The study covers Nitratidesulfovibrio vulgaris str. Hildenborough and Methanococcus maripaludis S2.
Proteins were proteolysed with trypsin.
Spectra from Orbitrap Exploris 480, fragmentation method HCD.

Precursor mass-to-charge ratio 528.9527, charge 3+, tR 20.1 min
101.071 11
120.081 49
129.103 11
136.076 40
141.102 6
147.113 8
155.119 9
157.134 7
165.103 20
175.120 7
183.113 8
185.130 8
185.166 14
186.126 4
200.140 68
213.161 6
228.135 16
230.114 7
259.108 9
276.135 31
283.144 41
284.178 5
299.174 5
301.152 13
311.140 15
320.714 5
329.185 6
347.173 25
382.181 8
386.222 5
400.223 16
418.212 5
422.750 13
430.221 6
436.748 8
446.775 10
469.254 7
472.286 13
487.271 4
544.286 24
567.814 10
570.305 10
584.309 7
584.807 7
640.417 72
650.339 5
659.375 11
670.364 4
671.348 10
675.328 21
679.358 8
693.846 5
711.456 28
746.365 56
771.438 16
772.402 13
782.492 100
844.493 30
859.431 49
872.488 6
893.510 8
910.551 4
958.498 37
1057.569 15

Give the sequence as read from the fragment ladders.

The precursor's neutral mass is 1583.836 Da, given m/z 528.9527 and charge 3+.

y ions: C-terminus first, starting mass water plus a proton (19.018):
y1 147.113: +128.095 = K
y? 469.254: +322.141 = residues not identified by this step
y? 570.305: +101.051 = T
y? 671.348: +101.043 = T
y? 772.402: +101.054 = T
y? 859.431: +87.029 = S
y? 958.498: +99.067 = V
y? 1057.569: +99.071 = V
Between the last y ion and the whole peptide (MH+): 527.27 = residues not identified by this step

b ladder (N-terminus first), start = proton (1.007):
b2 228.135: +227.128 = a gap that could be A + R, or L/I + N, or Q + V
b3 299.174: +71.039 = A
b4 400.223: +101.049 = T

Joining the ladders at b 400.223 and y 1057.569: 128.06 = Q

These steps get as far as <227.128>ATQVVSTTT<322.141>K, leaving the gaps open.

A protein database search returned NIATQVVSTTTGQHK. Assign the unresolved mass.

The gap of 227.128 is NI, calculated 227.127.
The gap of 322.141 is GQH, calculated 322.139.
Whole peptide: calculated 1583.827 Da, measured 1583.836.

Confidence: 0.99
Ions assigned: 200.140 a2, 859.431 y8, 283.144 int ATQ-H2O, 958.498 y9, 400.223 b4, 228.135 b2, 1057.569 y10, 772.402 y7, 301.152 int ATQ, 129.103 y1-H2O, 101.071 immonium Q, 671.348 y6, 570.305 y5, 679.358 y13 2+, 147.113 y1, 469.254 y4, 584.807 y11-NH3 2+, 584.309 y11-H2O 2+, 430.221 y8 2+, 329.185 int TQV, 299.174 b3, 670.364 y13-H2O 2+
Probable co-eluting peptide: YFAMGSGPAR (2+, m/z 528.75): 175.120 y1, 311.140 b2, 382.181 b3, 544.286 y6, 675.328 y7, 746.365 y8